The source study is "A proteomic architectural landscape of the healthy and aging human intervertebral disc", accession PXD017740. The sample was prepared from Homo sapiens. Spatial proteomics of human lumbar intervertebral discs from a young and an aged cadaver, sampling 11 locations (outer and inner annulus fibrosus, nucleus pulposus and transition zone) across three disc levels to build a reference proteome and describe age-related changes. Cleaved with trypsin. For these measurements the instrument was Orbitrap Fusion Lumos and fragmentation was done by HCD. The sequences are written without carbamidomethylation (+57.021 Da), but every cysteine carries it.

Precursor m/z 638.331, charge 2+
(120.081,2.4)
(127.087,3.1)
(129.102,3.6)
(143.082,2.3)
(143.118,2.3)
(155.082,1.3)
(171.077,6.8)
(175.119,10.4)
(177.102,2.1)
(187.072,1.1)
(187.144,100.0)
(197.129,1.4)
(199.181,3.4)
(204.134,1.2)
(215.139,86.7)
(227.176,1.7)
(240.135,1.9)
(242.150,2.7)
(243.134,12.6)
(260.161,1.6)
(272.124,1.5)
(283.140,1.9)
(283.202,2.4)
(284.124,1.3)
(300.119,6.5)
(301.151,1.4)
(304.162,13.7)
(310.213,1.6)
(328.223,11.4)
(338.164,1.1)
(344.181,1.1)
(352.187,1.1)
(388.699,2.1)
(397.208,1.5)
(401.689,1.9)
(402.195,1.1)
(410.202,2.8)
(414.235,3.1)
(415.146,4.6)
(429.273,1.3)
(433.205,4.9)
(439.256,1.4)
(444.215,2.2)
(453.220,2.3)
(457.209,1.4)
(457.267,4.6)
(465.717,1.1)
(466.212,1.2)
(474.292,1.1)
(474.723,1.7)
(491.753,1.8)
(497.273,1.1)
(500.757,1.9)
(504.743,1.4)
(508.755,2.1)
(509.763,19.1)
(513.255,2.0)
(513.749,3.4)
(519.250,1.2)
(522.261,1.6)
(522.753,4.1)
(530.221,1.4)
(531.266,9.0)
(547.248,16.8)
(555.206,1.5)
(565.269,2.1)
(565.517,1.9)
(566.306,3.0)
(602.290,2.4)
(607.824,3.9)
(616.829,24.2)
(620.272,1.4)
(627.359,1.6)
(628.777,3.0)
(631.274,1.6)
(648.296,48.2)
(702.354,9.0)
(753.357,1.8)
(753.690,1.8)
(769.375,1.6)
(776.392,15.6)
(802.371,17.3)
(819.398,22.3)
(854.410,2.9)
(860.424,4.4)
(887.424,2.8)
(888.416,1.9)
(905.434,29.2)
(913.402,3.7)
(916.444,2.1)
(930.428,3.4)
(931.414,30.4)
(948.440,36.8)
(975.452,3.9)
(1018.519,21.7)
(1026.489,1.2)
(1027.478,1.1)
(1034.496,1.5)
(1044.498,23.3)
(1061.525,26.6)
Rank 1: TLIEK(carb)TNEER
Chance of being right: 0.90
Calculated mass: 1274.6466 Da
Explained intensity: 67%
From protein: Clusterin (CLU, P10909)
Residues: 58-67
Assignments:
175.119	y1+
304.162	y2+
433.205	y3+
547.248	y4+
648.296	y5+
819.398	y6+
410.202	y6++
948.440	y7+
474.723	y7++
1061.525	y8+
531.266	y8++
215.139	b2+
328.223	b3+
457.267	b4+
530.221	y4-NH3+
631.274	y5-NH3+
802.371	y6-NH3+
401.689	y6-NH3++
930.428	y7-H2O+
931.414	y7-NH3+
465.717	y7-H2O++
466.212	y7-NH3++
1044.498	y8-NH3+
522.261	y8-H2O++
522.753	y8-NH3++
197.129	b2-H2O+
310.213	b3-H2O+
439.256	b4-H2O+
187.144	a2+
429.273	a4+
199.181	int(LI-CO)
227.176	int(LI)
243.134	int(IE)
283.140	int(EK(carb)-H2O)
301.151	int(EK(carb))
414.235	int(IEK(carb))